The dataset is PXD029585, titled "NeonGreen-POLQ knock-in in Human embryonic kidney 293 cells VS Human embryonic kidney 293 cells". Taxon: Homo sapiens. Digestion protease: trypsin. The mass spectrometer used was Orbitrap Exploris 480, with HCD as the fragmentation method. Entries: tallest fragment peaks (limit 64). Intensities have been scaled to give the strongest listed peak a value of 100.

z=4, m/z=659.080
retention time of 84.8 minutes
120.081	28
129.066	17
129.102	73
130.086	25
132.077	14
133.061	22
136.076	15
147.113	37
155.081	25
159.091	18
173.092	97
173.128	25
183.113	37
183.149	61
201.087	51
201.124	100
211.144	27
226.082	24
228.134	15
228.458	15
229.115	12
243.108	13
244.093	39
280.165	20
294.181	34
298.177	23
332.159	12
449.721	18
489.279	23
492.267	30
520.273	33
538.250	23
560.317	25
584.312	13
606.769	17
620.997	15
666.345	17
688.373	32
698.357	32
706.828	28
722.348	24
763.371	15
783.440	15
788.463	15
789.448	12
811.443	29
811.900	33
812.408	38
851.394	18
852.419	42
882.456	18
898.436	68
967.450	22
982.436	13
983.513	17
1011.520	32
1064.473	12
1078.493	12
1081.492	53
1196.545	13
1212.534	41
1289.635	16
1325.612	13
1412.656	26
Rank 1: AENQALRDIPLSLMNDWKDEFK, 0.99
Monoisotopic mass: 2632.2955 Da; Backbone bonds with an ion: 14 of 21; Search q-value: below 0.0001; From protein: Zinc finger protein 512B (ZNF512B, Q96KM6); Neutral mass: 2632.291 Da; Order taken from the database: A1-E2, N3-D8, D19-E20
Ion assignments:
120.081	28 imm(F)
129.066	17 unassigned
129.102	73 y1-H2O
130.086	25 y1-NH3
132.077	14 unassigned
133.061	22 unassigned
136.076	15 unassigned
147.113	37 y1
155.081	25 unassigned
159.091	18 imm(W)
173.092	97 a2
173.128	25 int LS-CO
183.113	37 int LS-H2O
183.149	61 int IP-CO
201.087	51 b2
201.124	100 int LS
211.144	27 int IP
226.082	24 int EN-H2O
228.134	15 unassigned
228.458	15 unassigned
229.115	12 unassigned
243.108	13 int NQ
244.093	39 int EN
280.165	20 int PLS-H2O
294.181	34 y2
298.177	23 int PLS
332.159	12 unassigned
449.721	18 b8²⁺
489.279	23 unassigned
492.267	30 unassigned
520.273	33 unassigned
538.250	23 y4
560.317	25 unassigned
584.312	13 unassigned
606.769	17 y9²⁺
620.997	15 unassigned
666.345	17 y5
688.373	32 unassigned
698.357	32 unassigned
706.828	28 y11²⁺
722.348	24 unassigned
763.371	15 y12²⁺
783.440	15 unassigned
788.463	15 unassigned
789.448	12 unassigned
811.443	29 unassigned
811.900	33 y13²⁺
812.408	38 y13²⁺ M+1
851.394	18 unassigned
852.419	42 y6
882.456	18 unassigned
898.436	68 b8
967.450	22 y7
982.436	13 unassigned
983.513	17 unassigned
1011.520	32 b9
1064.473	12 y8-NH3
1078.493	12 unassigned
1081.492	53 y8
1196.545	13 unassigned
1212.534	41 y9
1289.635	16 unassigned
1325.612	13 y10
1412.656	26 y11